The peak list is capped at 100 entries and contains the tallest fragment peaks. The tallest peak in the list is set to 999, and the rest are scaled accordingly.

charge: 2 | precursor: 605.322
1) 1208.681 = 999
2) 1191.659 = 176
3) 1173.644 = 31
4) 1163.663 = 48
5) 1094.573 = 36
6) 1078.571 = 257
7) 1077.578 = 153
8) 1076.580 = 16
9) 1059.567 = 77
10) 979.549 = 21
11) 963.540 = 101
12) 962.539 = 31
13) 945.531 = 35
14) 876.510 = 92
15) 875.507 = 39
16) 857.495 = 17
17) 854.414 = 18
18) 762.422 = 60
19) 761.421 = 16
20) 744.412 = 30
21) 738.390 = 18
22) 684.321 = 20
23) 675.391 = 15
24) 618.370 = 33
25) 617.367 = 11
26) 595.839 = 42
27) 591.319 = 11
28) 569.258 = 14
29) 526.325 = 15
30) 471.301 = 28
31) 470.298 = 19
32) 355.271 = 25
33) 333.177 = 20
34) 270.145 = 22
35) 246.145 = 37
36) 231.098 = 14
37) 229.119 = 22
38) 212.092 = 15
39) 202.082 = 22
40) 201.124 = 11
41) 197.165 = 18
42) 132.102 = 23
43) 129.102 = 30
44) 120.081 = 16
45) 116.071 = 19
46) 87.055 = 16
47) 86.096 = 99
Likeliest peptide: LLADLPDLQDP - very likely
Mods: none | Formula: C54H88N12O19 | Bond coverage: 3 of 10 | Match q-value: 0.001 | Source protein: Mitogen-activated protein kinase 7 (MAPK7, Q13164) | Position in protein: 806-816 | Order taken from the database: L1-L5, P6-Q9
Interpreted peaks:
86.10  immonium L/I
1094.57  b10
979.55  b9
684.32  y6
116.07  y1
526.33  b5
231.10  y2
569.26  y5-H2O
Probable second peptide in the scan: KLLDFGSLSNL [z=2] - y1 132.10, y2 246.15, y3 333.18, b3 355.27, b4 470.30, b5 617.37, b7 761.42, y10 1078.57

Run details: The sample was prepared from Homo sapiens. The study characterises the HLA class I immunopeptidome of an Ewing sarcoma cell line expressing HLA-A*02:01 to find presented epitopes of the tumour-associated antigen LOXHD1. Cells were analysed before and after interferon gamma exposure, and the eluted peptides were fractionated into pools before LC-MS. Recorded for this sample: run type: fraction series; strain: SK-N-MC expressing HLA-A*02:01; material: cells; health: Ewing sarcoma; treatment: untreated; extract: HLA class I peptides (bb7.2 immunoprecipitation); fraction: 6. The peptides were analyzed without enzymatic digestion. Instrument used: Orbitrap Fusion.